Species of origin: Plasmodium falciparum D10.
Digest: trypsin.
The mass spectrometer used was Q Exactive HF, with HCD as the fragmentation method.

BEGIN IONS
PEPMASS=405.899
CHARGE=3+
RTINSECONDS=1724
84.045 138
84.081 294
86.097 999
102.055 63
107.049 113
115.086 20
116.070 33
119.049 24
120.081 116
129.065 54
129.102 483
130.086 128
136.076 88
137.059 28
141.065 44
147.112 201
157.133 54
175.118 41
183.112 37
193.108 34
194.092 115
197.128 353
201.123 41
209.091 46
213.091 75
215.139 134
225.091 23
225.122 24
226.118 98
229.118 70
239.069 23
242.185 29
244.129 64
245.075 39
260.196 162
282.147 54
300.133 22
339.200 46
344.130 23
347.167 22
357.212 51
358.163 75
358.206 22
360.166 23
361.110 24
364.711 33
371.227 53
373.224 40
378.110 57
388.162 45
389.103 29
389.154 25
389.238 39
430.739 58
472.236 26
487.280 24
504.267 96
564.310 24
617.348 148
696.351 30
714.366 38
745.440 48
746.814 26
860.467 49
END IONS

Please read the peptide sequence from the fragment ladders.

The precursor, m/z 405.899 with charge state 3+, has neutral mass 1214.675 Da.

Starting from water plus a proton (19.018), the y series reads from the C-terminus:
y1 147.112: +128.094 = K
y2 260.196: +113.084 = L/I
y3 389.238: +129.042 = E
y4 504.267: +115.029 = D
y5 617.348: +113.081 = L/I
y6 745.440: +128.092 = K
y7 860.467: +115.027 = D
Final y -> MH+: 355.22 = a stretch that the mass alone does not identify

Together the steps give (355.22 Da)DKLDELK, with each open stretch written as its mass. Each L may be isoleucine.

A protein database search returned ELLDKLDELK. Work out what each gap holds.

ELL accounts for the 355.22 gap (calc. 355.211).
Calculated mass 1214.676 Da; observed 1214.675 Da.

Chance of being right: 0.99
Peak labels: [(147.112, "y1"), (260.196, "y2"), (389.238, "y3"), (504.267, "y4"), (617.348, "y5"), (745.440, "y6"), (373.224, "y6 2+"), (860.467, "y7"), (430.739, "y7 2+"), (487.280, "y8 2+"), (129.102, "y1-H2O"), (130.086, "y1-NH3"), (242.185, "y2-H2O"), (371.227, "y3-H2O"), (364.711, "y6-NH3 2+"), (225.122, "b2-H2O"), (102.055, "a1"), (215.139, "a2"), (201.123, "internal-LD-CO"), (229.118, "internal-LD"), (244.129, "internal-DK"), (245.075, "internal-DE"), (357.212, "internal-LDK"), (358.163, "internal-LDE"), (472.236, "internal-DKLD"), (84.045, "imm(E-H2O)"), (84.081, "imm(K-NH3)"), (86.097, "imm(L/I)")]